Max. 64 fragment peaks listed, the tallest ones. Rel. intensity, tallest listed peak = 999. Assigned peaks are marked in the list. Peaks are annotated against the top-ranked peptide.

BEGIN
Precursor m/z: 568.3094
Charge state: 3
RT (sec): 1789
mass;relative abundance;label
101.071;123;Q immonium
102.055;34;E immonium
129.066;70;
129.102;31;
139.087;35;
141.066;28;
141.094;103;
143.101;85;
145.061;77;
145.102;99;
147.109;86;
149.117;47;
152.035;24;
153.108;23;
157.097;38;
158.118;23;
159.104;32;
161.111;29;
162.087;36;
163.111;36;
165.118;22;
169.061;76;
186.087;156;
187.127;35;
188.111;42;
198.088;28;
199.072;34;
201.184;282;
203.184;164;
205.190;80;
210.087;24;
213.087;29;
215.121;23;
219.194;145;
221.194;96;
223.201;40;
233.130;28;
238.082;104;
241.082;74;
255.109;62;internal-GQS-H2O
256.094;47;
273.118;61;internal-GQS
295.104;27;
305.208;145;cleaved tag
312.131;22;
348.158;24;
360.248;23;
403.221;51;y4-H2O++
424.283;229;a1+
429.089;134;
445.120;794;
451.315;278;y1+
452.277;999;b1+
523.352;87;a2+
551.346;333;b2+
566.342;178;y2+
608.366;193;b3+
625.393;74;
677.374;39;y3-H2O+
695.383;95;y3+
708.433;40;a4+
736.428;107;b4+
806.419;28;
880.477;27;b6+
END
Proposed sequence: (itraq8)-FVGQSGQEDK(itraq8)
Estimated confidence: high, 99%
Could also be: none in contention
Modifications: an iTRAQ 8-plex tag on the N-terminus and an iTRAQ 8-plex tag on K10
Theoretical neutral mass: 1701.9147 Da
Bonds covered: 8 of 9

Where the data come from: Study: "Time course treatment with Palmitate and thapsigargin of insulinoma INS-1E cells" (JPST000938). The sample was taken from Rattus rattus. Conditions of this sample: material: INS-1E insulinoma cells; strain: INS-1E. Enzyme used for proteolysis: trypsin. MS/MS on LTQ Orbitrap Velos, fragmentation by HCD.